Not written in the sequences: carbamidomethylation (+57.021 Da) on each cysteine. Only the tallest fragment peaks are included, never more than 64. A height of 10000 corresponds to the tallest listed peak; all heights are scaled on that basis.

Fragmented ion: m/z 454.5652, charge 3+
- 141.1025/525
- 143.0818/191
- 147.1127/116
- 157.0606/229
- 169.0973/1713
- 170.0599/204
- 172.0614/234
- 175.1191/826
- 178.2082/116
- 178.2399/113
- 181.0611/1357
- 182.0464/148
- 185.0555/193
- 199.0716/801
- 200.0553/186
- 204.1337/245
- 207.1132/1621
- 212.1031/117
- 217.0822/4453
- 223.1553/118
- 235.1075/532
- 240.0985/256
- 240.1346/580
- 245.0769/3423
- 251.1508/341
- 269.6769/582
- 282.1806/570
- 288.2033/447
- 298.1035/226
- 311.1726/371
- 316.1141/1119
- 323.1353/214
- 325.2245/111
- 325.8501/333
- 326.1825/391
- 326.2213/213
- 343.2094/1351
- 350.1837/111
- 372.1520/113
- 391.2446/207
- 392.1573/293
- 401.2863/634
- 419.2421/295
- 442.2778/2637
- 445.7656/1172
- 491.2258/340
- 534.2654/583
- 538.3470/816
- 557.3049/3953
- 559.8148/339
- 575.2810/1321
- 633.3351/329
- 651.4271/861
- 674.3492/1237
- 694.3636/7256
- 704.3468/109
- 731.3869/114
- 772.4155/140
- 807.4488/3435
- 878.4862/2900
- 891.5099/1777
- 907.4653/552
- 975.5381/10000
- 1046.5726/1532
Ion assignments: [(175.12, "y1 +R"), (343.21, "y3 +PA"), (442.28, "y4 +V"), (557.30, "y5 +D"), (694.36, "y6 +H"), (807.45, "y7 +L"), (878.49, "y8 +A"), (975.54, "y9 +P"), (1046.57, "y10 +A"), (245.08, "b2 +DE"), (316.11, "b3 +A"), (326.18, "y3-NH3"), (298.10, "b3-H2O"), (217.08, "a2"), (141.10, "internal AP-CO"), (143.08, "internal AA"), (169.10, "internal AP"), (223.16, "internal LH-CO"), (240.13, "internal AAP"), (251.15, "internal LH"), (282.18, "internal PAL"), (311.17, "internal AAPA"), (419.24, "internal PALH"), (534.27, "internal PALHD"), (633.34, "internal PALHDV")]
Proposed peptide: DEAAPALHDVPAR, probability 0.99
Modified residues: none; Monoisotopic mass: 1360.6735 Da; Share of listed intensity explained: 73%; Bonds covered: 10 of 12; Protein's organism: Trichoplusia ni; Measured neutral mass: 1360.674 Da

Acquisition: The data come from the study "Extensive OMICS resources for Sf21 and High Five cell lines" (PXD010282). Species listed for the study: Spodoptera frugiperda and Trichoplusia ni. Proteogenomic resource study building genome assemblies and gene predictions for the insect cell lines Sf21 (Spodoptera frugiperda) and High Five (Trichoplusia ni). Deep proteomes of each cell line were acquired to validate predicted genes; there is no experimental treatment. Recorded for this sample: strain: High Five; material: cells; extract: tryptic peptides, high pH reversed-phase prefractionated; method: MaxQuant Andromeda peak list, HCD FTMS. The peptides result from digestion with trypsin. The software merged each recognised isotope cluster into one peak at charge 1.